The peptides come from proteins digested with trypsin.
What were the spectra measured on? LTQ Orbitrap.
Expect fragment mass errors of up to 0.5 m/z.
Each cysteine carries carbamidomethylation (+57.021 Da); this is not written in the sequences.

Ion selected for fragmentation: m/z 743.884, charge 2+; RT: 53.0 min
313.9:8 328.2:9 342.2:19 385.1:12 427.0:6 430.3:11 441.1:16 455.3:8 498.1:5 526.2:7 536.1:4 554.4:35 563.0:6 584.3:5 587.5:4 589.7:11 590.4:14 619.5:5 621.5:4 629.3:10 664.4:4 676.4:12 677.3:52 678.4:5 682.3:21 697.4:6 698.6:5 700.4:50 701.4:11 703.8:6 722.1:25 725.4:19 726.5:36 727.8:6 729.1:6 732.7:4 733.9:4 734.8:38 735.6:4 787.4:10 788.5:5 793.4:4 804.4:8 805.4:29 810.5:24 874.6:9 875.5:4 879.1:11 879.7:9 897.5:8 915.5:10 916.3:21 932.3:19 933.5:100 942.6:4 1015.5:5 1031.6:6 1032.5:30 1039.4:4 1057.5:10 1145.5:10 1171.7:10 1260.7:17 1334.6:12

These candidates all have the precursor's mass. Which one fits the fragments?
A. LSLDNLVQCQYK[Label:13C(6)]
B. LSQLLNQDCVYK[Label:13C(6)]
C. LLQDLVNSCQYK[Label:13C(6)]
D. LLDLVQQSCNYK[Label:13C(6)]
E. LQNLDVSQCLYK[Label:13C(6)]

The answer is LLDLVQQSCNYK[Label:13C(6)], option D. Looking at matched b and y ions, we get 5 for A, 3 for B, 5 for C, 17 for D and 5 for E.

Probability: 99%
Ion assignments:
342.2  b(3)+
430.3  y(3)+
455.3  b(4)+
554.4  b(5)+
590.4  y(4)+
664.4  b(6)-H2O+
677.3  y(5)+
678.4  y(5)+ iso1
682.3  b(6)+
734.8  parent-H2O++
787.4  y(6)-H2O+
788.5  y(6)-H2O+ iso1
793.4  b(7)-NH3+
805.4  y(6)+
810.5  b(7)+
897.5  b(8)+
915.5  y(7)-H2O+
916.3  y(7)-NH3+
933.5  y(7)+
1015.5  y(8)-NH3+
1032.5  y(8)+
1057.5  b(9)+
1145.5  y(9)+
1171.7  b(10)+
1260.7  y(10)+
1334.6  b(11)+